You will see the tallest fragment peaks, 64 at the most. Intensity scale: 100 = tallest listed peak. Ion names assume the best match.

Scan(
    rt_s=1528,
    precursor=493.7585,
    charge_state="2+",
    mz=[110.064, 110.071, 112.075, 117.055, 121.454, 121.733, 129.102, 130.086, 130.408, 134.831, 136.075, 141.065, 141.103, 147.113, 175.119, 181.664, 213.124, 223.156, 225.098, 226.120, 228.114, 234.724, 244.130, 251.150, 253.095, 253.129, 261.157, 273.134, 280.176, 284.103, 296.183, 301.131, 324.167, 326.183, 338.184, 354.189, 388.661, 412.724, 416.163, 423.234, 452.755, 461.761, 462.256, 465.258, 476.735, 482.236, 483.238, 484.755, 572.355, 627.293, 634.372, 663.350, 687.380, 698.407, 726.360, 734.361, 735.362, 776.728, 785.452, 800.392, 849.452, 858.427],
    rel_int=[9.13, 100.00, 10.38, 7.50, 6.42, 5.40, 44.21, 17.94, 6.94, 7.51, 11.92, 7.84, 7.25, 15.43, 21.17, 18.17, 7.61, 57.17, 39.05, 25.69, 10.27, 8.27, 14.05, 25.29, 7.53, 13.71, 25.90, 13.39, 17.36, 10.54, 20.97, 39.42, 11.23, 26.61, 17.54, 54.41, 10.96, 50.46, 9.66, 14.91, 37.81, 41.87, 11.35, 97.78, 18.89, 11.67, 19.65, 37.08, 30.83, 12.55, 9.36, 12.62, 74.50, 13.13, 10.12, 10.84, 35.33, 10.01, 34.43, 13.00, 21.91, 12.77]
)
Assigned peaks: 147.113 y_1; 261.157 y_2; 663.350 y_6; 849.452 y_8; 225.098 b_2; 324.167 b_3; 423.234 b_4; 627.293 b_6; 726.360 b_7; 129.102 y_1-H2O; 130.086 y_1-NH3; 244.130 y_2-NH3; 785.452 y_8-CH4SO; 461.761 precursor-CH4SO^2; 484.755 precursor-H2O^2; 110.071 Imm-H
Top candidate: HSVVM[Oxidation]GVNK
Match probability: 99%
Theoretical neutral mass: 985.5015 Da | Intensity explained: 32% | Protein: Possible conserved exported protein (Rv0309, O07236) | Position in protein: 162-170 | Species: Mycobacterium tuberculosis | Stretches of unproven order: M5-G6

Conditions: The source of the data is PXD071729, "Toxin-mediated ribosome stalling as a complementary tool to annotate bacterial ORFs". Taxon: Mycobacterium tuberculosis H37Rv. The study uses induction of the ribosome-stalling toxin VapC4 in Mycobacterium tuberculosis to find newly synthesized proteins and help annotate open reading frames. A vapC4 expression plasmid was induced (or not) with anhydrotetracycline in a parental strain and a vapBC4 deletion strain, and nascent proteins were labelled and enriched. Enzyme used for proteolysis: trypsin. Mass spectrometer: Orbitrap Eclipse.